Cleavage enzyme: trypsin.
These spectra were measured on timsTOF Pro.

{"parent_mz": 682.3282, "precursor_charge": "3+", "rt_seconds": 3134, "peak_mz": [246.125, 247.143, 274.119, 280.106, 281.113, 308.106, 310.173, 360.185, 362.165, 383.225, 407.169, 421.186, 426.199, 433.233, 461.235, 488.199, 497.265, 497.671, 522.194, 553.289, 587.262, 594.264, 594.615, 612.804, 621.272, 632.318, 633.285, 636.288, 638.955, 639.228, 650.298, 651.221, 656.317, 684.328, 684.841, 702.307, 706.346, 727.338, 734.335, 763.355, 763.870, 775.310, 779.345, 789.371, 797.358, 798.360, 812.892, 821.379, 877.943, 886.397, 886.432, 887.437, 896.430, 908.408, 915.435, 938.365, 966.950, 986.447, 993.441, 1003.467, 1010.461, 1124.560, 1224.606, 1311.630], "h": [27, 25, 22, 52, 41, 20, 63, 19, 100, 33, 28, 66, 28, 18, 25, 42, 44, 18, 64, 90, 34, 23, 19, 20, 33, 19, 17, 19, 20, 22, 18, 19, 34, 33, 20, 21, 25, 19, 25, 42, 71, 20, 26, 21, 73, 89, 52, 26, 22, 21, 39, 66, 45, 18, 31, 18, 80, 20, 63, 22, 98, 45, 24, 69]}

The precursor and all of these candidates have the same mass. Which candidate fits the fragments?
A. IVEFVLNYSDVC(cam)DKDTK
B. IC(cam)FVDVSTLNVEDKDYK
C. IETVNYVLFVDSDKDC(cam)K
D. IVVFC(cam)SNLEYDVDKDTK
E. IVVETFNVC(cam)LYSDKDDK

B

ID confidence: almost certain
Assignments:
- 362.165: int(FVD)
- 1010.461: y8
- 553.289: y4
- 797.358: y6
- 1311.630: y11
- 421.186: b3
- 522.194: int(C(cam)FVD)
- 310.173: y2
- 993.441: y8-NH3
- 812.892: y14²⁺
- 896.430: y7
- 763.355: y13²⁺
- 886.432: y15²⁺
- 656.317: y11²⁺
- 407.169: int(C(cam)FV)
- 246.125: a2
- 821.379: b7
- 779.345: y6-H2O
- 461.235: int(FVDV)
- 1224.606: y10
- 274.119: b2
- 612.804: y10²⁺
- 650.298: y5-H2O